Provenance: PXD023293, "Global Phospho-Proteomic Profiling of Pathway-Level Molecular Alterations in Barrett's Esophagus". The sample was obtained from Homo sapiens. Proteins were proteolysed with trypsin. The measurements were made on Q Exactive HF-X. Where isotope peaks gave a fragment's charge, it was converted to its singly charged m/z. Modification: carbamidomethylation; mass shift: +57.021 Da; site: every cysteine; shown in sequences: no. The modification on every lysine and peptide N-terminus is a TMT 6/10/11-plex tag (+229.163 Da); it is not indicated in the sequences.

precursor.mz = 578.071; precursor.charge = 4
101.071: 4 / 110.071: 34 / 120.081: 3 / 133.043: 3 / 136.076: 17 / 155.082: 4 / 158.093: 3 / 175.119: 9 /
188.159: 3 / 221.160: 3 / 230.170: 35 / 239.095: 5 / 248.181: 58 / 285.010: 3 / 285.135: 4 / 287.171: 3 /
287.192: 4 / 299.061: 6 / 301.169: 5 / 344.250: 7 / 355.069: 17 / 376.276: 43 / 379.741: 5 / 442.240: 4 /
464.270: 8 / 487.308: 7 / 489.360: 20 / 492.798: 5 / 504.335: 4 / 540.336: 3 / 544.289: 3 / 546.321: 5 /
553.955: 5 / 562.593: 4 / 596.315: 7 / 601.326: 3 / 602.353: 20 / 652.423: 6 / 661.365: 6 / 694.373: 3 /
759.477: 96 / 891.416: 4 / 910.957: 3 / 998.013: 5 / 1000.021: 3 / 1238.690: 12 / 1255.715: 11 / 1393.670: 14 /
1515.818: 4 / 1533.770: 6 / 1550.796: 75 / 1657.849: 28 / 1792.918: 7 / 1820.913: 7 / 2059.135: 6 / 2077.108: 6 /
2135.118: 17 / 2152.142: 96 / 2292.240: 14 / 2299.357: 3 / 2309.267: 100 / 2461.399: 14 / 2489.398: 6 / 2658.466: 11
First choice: GKDPQRDCQNYIK
Certainty: 0.99
Chemical formula: C91[13C]12H168N25[15N]3O29S; Bonds covered: 7 of 12; Protein: Semaphorin-4B (SEMA4B, Q9NPR2); Residues: 124-136; Protein's organism: Homo sapiens; Order not shown by the fragments: K2-D3, P4-Q5, R6-D7, C8-N10
What each peak is:
* 101.071 = immonium Q
* 133.043 = immonium C(cam)
* 136.076 = immonium Y
* 230.170 = intact tag
* 287.192 = b1
* 376.276 = y1
* 489.360 = y2
* 492.798 = b5²⁺
* 652.423 = y3
* 759.477 = b3
* 910.957 = b11²⁺
* 1238.690 = b7-NH3
* 1255.715 = b7
* 1533.770 = y10-NH3
* 1550.796 = y10
* 1657.849 = b10
* 1792.918 = a11
* 1820.913 = b11
* 2309.267 = precursor